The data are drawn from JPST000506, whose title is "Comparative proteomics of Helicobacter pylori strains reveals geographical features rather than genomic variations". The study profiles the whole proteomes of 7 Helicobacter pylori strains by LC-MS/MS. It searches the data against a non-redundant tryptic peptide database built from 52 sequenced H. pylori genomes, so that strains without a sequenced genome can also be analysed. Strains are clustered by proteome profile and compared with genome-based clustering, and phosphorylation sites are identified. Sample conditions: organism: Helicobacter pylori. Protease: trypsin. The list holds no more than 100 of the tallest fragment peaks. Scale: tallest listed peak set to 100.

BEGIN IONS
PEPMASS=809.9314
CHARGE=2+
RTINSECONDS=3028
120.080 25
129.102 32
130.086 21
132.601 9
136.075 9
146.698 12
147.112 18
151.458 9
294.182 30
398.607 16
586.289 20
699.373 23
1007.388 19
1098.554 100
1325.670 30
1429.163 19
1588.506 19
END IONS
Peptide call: SRNEVLLNGDINFK [90%]
Mods: none | Chemical formula: C70H115N21O23 | Calculated monoisotopic mass: 1617.8475 Da | Bonds covered: 5 of 13 | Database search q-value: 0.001 | From protein: Translation initiation factor IF-3 (infC, P55973) | Protein positions: 2-15 | Species: Helicobacter pylori
Fragment matches: 120.080 = imm(F); 129.102 = y1-18; 130.086 = y1-17; 147.112 = y1; 294.182 = y2; 586.289 = b5; 699.373 = b6; 1098.554 = b10; 1325.670 = b12